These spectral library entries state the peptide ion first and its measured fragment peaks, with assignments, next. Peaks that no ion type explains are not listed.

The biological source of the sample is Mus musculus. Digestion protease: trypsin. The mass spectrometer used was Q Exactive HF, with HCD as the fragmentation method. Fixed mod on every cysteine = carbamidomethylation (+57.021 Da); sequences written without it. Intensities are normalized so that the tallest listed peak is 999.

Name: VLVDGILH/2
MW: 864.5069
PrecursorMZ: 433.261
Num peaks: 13
156.076 628 y1
185.164 999 a2
213.159 496 b2
251.149 119 y2-H2O
269.160 311 y2
286.139 148 DGI internal
399.223 110 DGIL internal
439.266 92 y4
536.277 50 y5-H2O
554.293 304 y5
635.348 46 y6-H2O
653.362 214 y6
766.437 39 y7
Reliability: 99%